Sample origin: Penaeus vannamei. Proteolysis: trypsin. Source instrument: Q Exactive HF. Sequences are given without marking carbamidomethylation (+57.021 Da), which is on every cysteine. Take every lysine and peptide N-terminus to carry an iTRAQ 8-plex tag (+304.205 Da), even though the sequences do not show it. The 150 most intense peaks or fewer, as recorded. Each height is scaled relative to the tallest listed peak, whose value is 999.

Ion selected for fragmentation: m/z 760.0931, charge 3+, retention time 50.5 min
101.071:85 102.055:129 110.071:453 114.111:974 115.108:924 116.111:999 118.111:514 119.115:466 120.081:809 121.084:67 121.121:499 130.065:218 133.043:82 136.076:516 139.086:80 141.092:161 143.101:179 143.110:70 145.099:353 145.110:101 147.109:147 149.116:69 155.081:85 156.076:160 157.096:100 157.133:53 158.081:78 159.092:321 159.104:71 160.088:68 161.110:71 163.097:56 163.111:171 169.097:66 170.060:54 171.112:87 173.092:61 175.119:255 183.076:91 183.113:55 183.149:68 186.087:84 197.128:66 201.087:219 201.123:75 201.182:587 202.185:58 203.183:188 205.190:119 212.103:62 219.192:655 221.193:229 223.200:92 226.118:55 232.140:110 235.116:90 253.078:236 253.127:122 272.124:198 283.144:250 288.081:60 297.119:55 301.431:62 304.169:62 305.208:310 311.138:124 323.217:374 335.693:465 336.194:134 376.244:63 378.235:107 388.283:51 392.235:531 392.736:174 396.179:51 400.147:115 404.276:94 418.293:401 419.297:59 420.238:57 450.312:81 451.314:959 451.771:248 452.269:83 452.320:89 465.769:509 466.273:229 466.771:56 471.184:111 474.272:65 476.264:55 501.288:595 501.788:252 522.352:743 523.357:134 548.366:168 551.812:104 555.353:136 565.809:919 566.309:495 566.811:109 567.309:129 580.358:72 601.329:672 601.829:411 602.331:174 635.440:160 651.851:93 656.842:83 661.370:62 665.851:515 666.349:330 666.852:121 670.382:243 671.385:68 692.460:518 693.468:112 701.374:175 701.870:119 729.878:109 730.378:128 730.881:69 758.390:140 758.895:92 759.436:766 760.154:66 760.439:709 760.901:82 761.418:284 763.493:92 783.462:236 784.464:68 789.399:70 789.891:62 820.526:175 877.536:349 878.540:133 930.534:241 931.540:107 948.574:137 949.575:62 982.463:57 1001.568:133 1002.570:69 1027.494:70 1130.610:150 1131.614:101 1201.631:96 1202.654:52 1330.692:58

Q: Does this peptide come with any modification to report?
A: No, there is none to report.

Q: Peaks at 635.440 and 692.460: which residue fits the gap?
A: The observed gap, 57.020, agrees with the residue mass of glycine (G), 57.021.

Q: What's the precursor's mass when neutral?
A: M = (m/z − 1.00728) × 3 = 2277.257 Da.

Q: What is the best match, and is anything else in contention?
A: IHDLFAEAEAGGAGLAK (prob. 99%)

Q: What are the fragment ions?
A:
102.055: immonium E
110.071: immonium H
114.111: reporter ion
115.108: reporter ion
116.111: reporter ion
118.111: reporter ion
119.115: reporter ion
121.121: reporter ion
171.112: GL internal
173.092: AE-CO internal
183.076: AE-H2O internal
186.087: AGG internal
201.087: AE internal
272.124: AEA internal
335.693: b3++
336.194: b3++ isotope
392.235: b4++
392.736: b4++ isotope
418.293: b1+
419.297: b1+ isotope
451.314: y1+
452.320: y1+ isotope
465.769: b5++
466.273: b5++ isotope
466.771: b5++ 2nd isotope
501.288: b6++
501.788: b6++ isotope
522.352: y2+
523.357: y2+ isotope
555.353: b2+
565.809: b7++
566.309: b7++ isotope
566.811: b7++ 2nd isotope
567.309: b7++ 3rd isotope
601.329: b8++
601.829: b8++ isotope
602.331: b8++ 2nd isotope
635.440: y3+
656.842: b9-H2O++
665.851: b9++
666.349: b9++ isotope
666.852: b9++ 2nd isotope
670.382: b3+
671.385: b3+ isotope
692.460: y4+
693.468: y4+ isotope
701.374: b10++
701.870: b10++ isotope
729.878: b11++
730.378: b11++ isotope
730.881: b11++ 2nd isotope
758.390: b12++
758.895: b12++ isotope
763.493: y5+
783.462: b4+
784.464: b4+ isotope
820.526: y6+
877.536: y7+
878.540: y7+ isotope
930.534: b5+
931.540: b5+ isotope
948.574: y8+
949.575: y8+ isotope
1001.568: b6+
1002.570: b6+ isotope
1130.610: b7+
1131.614: b7+ isotope
1201.631: b8+
1330.692: b9+

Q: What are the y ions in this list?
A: y1, y2, y3, y4, y5, y6, y7 and y8.